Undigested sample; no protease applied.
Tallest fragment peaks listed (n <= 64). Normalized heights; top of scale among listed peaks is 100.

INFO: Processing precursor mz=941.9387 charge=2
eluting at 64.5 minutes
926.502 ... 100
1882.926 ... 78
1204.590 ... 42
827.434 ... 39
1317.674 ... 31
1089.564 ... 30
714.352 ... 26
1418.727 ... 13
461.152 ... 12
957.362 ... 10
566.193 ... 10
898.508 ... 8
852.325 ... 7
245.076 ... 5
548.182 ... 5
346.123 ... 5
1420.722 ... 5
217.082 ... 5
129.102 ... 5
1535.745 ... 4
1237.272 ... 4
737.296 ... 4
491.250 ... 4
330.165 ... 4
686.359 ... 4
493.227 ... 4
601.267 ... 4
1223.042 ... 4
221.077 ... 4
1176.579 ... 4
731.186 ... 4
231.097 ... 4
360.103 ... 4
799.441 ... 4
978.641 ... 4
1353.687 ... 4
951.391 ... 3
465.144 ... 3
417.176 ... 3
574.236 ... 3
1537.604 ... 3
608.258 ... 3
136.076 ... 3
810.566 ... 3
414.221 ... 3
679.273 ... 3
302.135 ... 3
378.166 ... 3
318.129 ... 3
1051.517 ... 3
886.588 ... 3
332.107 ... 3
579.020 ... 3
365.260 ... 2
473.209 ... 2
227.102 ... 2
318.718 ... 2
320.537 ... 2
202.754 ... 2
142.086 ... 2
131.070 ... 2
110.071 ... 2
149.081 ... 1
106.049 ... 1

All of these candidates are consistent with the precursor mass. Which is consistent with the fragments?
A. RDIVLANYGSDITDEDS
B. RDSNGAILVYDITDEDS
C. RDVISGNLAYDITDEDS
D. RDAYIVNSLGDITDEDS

Option B. b and y ions that find a matching peak: 9 for A, 16 for B, 11 for C and 9 for D.

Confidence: 99%
Peaks accounted for: y1 +S = 106.049 | y2 +D = 221.077 | y4 +DE = 465.144 | y5 +T = 566.193 | y6 +I = 679.273 | y8 +YD = 957.362 | b4 = 473.209 | b6 +GA = 601.267 | b7 +I = 714.352 | b8 +L = 827.434 | b8++ = 414.221 | b9 +V = 926.502 | b10 +Y = 1089.564 | b11 +D = 1204.590 | b12 +I = 1317.674 | b13 +T = 1418.727 | y3-H2O = 332.107 | y5-H2O = 548.182 | a7 = 686.359 | a8 = 799.441 | a9 = 898.508 | int. TD = 217.082 | int. DE = 245.076 | int. DIT = 330.165 | int. TDE = 346.123 | int. DED = 360.103 | int. VYD = 378.166 | int. TDED = 461.152 | int. LVYD = 491.250 | int. YDIT = 493.227 | Y immonium = 136.076